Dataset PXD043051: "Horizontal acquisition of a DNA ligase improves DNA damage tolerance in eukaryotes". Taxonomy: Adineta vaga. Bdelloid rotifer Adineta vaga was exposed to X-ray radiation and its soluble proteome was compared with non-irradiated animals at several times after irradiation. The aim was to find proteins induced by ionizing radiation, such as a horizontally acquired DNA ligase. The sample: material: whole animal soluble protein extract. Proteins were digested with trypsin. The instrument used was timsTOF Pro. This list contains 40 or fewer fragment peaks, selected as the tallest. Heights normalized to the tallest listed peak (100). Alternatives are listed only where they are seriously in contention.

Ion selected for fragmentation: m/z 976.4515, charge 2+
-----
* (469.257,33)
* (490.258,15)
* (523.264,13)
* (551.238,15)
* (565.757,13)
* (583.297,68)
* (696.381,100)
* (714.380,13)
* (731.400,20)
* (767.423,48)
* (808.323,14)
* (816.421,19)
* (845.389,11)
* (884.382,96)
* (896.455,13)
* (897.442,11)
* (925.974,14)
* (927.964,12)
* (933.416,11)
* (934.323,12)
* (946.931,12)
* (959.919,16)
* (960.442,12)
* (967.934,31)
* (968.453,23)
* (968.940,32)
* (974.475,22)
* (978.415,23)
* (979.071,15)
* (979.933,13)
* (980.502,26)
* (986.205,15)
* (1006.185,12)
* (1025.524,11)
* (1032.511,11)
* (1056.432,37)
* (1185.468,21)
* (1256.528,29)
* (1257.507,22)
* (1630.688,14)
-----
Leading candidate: ALHFNIAEQC[Carbamidomethyl]MNAYNR
Certainty: 99%
Molecular formula: C83H126N26O25S2; Monoisotopic mass: 1950.8829 Da; Error: +2.8 ppm; Share of listed intensity explained: 53%; Cleavages seen: 8 of 15; Observed mass: 1950.888 Da
Peak assignments: b_4+ 469.257, y_4+ 523.264, b_5+ 583.297, b_6+ 696.381, b_7+ 767.423, y_14++ 884.382, b_8+ 896.455, precursor-NH3++ 967.934, y_8+ 1056.432, y_9+ 1185.468, y_10+ 1256.528, y_13+ 1630.688